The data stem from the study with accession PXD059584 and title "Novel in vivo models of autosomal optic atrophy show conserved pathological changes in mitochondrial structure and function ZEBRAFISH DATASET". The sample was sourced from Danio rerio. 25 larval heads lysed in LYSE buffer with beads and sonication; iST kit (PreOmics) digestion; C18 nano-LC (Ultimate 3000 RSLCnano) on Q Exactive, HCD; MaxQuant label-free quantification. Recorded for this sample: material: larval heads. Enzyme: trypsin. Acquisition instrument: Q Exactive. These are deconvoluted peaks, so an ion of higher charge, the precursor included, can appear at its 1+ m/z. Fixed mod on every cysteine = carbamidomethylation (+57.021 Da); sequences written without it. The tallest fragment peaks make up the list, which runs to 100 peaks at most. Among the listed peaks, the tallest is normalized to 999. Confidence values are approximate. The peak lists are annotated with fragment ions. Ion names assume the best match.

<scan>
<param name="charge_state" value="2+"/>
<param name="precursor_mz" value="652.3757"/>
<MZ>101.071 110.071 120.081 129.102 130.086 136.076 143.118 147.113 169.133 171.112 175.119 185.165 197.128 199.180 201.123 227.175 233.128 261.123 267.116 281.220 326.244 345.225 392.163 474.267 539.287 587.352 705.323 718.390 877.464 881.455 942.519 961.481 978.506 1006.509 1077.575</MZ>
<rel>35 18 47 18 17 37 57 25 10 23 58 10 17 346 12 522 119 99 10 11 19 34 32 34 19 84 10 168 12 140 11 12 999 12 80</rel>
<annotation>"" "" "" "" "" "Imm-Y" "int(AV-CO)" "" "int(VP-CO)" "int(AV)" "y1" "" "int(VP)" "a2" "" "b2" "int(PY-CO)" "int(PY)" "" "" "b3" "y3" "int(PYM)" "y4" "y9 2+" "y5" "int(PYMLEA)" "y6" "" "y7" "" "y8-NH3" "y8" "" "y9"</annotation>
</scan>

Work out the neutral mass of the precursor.
Mass (neutral) 1302.737 Da, computed as (m/z − 1.00728) × 2.

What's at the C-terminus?
Arginine (R).

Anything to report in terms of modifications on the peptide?
No reportable modification.

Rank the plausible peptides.
LLVPYMLEAVR [99%]

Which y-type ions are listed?
y1, y3, y4, y5, y6, y7, y8 and y9.

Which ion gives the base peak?
The identity of the m/z 978.506 peak is y8: the last 8 residues (PYMLEAVR), charge 1+.

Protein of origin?
Hydroxyacyl-coenzyme A dehydrogenase, mitochondrial (hadh, Q6DI22), residues 217 to 227.

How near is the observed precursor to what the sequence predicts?
The calculated m/z is 652.3758, so the error is -0.1 ppm.